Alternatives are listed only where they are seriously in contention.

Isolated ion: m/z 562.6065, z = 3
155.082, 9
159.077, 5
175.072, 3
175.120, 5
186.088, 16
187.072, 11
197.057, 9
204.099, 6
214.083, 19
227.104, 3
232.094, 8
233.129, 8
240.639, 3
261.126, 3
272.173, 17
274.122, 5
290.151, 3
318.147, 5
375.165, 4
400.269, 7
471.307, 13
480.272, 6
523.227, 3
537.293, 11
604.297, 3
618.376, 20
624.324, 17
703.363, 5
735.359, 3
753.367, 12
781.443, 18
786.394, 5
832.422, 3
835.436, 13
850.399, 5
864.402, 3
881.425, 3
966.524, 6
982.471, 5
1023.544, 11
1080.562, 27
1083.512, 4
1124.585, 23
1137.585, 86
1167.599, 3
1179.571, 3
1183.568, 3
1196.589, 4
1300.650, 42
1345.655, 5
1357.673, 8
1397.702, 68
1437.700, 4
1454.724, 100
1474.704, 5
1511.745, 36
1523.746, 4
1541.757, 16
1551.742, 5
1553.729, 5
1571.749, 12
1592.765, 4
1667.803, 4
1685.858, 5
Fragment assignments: -
Leading candidate: no confident match
Measured neutral mass: 1684.798 Da

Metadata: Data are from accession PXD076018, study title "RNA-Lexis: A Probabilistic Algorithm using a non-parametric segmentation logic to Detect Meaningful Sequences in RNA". Species: Homo sapiens. Proteins were subjected to digestion with trypsin. MS/MS acquired on Orbitrap Exploris 480. Where isotope peaks gave a fragment's charge, it was converted to its singly charged m/z.